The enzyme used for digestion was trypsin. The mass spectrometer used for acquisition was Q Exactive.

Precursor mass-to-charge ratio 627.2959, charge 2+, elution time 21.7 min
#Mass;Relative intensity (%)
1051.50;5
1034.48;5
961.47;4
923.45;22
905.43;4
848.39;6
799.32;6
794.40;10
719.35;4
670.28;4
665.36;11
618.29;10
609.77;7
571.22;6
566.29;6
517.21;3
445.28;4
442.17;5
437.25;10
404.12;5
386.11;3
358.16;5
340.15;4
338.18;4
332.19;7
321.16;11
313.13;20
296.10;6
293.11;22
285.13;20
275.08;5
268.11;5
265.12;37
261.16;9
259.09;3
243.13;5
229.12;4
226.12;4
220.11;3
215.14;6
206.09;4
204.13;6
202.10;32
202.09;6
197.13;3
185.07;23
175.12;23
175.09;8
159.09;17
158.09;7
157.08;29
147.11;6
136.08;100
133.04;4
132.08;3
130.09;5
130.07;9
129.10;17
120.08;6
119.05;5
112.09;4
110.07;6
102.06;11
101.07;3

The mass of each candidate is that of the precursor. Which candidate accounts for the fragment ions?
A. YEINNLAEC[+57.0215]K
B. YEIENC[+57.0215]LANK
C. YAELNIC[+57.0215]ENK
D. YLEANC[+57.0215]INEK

Final answer: B, YEIENC[+57.0215]LANK.

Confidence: 99%
Assigned peaks: 147.11 -> y1, 261.16 -> y2, 332.19 -> y3, 445.28 -> y4, 719.35 -> y6, 848.39 -> y7, 961.47 -> y8, 293.11 -> b2, 129.10 -> y1-H2O, 130.09 -> y1-NH3, 265.12 -> a2, 618.29 -> p-H2O++, 386.11 -> internal ENC[+57.0215]-H2O, 404.12 -> internal ENC[+57.0215], 517.21 -> internal IENC[+57.0215], 102.06 -> Imm-E, 133.04 -> Imm-C(cam), 136.08 -> Imm-Y